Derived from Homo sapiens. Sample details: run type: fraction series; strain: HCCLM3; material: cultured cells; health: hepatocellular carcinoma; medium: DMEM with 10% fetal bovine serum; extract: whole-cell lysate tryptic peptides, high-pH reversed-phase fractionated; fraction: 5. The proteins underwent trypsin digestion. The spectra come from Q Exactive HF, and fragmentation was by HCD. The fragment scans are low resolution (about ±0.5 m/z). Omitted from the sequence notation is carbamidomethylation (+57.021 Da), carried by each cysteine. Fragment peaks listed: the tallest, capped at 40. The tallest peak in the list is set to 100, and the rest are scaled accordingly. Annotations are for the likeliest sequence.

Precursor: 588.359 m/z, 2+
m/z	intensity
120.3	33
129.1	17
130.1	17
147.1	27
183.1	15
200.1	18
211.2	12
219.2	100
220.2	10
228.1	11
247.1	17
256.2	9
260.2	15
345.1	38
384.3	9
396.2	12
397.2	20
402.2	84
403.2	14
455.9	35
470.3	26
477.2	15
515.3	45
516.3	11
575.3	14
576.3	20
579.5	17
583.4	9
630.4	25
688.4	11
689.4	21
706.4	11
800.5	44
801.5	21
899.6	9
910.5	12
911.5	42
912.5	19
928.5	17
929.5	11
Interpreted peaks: 147.1 -> y1, 260.2 -> y2, 470.3 -> y4, 583.4 -> y5, 228.1 -> b2, 706.4 -> b6, 402.2 -> b7^2+, 129.1 -> y1-H2O, 211.2 -> b2-NH3, 477.2 -> b4-NH3, 575.3 -> b5-H2O, 576.3 -> b5-NH3, 688.4 -> b6-H2O, 689.4 -> b6-NH3, 899.6 -> b8-NH3, 200.1 -> a2, 515.3 -> b9^2+ or y9-H2O^2+, 579.5 -> precursor-H2O^2+
First choice: QVEHVLPLLK, probability 99%
Calculated mass: 1174.7074 Da; Cleavages seen: 6 of 9; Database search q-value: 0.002; From protein: Exosome RNA helicase MTR4 (MTREX, P42285); Position in protein: 440-449; Protein's organism: Homo sapiens; Neutral mass: 1174.703 Da; Termini: one end was not made by the enzyme; Stretches of unproven order: Q1-V2, E3-V5